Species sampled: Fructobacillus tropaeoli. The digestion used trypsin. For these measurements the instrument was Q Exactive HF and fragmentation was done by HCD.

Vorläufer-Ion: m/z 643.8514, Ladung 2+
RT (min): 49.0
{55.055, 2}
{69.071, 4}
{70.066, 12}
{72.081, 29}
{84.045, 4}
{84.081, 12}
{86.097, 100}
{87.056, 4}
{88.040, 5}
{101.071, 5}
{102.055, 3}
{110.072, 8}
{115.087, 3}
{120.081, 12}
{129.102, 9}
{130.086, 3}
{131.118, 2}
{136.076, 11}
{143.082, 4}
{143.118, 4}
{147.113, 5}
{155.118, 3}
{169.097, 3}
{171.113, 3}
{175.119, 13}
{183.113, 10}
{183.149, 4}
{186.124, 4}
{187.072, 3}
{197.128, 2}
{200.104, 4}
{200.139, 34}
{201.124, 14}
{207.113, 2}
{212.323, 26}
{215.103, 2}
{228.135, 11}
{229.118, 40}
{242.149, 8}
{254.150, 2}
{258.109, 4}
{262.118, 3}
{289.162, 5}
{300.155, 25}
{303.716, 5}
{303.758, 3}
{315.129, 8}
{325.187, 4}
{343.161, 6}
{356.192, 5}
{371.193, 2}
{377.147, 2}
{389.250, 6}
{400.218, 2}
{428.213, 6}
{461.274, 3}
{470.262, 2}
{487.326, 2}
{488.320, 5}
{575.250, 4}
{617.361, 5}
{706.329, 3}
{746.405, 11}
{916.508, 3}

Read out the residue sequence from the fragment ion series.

The precursor has m/z 643.8514 and charge 2+, which gives a neutral mass of 1285.688 Da.

y-ion ladder, read starting at the C-terminus, from H2O plus a proton (19.018):
y1 175.119: +156.101 = R
y3 389.250: +214.131 = maybe L/I + T; order not shown
y4 488.320: +99.070 = V
y5 617.361: +129.041 = E
y6 746.405: +129.044 = E
y8 916.508: +170.103 = maybe A + V, or G + L/I; order not shown
Spacing between the final y ion and MH+: 370.19 = a stretch that the mass alone does not identify

b-ion series, N-terminus onward, starting at 1.007 (a proton):
b2 229.118: +228.111 = maybe D + L/I, or E + V, or M + P; order not shown
b3 300.155: +71.037 = A
b4 371.193: +71.038 = A
b5 428.213: +57.020 = G

b 428.213 plus y 746.405 differs from the neutral mass plus two protons by 113.08 = L/I

That gives [228.111]AAGLEEV[214.131]R; these steps do not settle the rest. L stands for leucine or isoleucine, which have the same mass.

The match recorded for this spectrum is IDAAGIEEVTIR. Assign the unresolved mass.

ID accounts for the 228.111 gap (calc. 228.111).
TI accounts for the 214.131 gap (calc. 214.132).
Total: 1285.688 Da calculated, 1285.688 Da from the precursor.

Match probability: 0.99
Assigned peaks:
175.119,y1 +R
389.250,y3 +TI
488.320,y4 +V
617.361,y5 +E
746.405,y6 +E
916.508,y8 +GI
229.118,b2 +ID
300.155,b3 +A
371.193,b4 +A
428.213,b5 +G
201.124,a2
400.218,a5
115.087,int. AA-CO
143.082,int. AA
143.118,int. GI-CO
171.113,int. GI
187.072,int. DA
200.104,int. AAG
242.149,int. AGI
258.109,int. DAA
315.129,int. DAAG
72.081,immonium V
84.045,immonium E-H2O
86.097,immonium L/I
88.040,immonium D
102.055,immonium E